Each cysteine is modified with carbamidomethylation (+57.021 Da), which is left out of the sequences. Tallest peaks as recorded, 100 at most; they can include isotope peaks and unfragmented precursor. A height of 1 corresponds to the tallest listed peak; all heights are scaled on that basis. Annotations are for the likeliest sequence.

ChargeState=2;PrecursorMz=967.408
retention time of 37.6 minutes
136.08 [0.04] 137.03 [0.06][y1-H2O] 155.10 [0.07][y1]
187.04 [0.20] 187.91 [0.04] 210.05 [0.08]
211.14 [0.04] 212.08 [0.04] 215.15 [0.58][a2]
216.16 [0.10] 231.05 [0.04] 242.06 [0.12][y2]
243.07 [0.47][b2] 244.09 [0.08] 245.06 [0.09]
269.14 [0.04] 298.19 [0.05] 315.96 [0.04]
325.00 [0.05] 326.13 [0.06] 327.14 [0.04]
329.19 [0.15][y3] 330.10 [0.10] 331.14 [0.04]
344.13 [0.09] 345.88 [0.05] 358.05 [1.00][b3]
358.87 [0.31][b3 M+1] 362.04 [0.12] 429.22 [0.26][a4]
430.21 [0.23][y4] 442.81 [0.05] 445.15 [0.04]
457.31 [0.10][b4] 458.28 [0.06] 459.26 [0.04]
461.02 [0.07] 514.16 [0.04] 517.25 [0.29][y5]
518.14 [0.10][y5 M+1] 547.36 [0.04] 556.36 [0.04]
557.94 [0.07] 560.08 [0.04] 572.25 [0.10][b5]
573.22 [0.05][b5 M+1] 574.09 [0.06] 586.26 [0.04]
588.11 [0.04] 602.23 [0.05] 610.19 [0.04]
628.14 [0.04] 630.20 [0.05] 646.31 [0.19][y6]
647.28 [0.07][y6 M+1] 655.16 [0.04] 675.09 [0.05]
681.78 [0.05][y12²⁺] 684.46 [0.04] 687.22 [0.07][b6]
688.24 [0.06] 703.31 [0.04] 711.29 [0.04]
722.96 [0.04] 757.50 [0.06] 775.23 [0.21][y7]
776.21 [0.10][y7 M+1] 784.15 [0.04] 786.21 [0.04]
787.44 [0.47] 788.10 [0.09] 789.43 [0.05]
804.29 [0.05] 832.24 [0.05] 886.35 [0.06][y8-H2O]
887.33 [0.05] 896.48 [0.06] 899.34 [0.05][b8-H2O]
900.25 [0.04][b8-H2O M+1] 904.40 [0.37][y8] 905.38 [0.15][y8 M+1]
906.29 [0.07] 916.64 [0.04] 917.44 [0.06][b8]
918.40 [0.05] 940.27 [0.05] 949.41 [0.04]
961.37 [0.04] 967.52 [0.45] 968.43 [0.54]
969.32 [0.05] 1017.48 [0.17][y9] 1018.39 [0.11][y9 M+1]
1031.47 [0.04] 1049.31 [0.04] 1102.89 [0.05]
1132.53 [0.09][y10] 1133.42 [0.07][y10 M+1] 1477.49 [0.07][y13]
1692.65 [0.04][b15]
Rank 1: LEDVDDDDIEEESTSSK(+8) (prob. 99%)
Matched intensity: 54%
Cleavages seen: 15 of 16
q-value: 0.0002
Protein match: Ribosome biogenesis protein MAK21 (MAK21, Q12176)
Measured neutral mass: 1932.801 Da
Order not fixed by the main ion series: L1-E2

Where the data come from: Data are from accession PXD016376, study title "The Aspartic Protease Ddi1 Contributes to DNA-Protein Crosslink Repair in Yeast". Sample from Saccharomyces cerevisiae. Peptides were produced with trypsin as the protease. Instrument and fragmentation method: Orbitrap Fusion, HCD. Fragment tolerance: 0.5 m/z.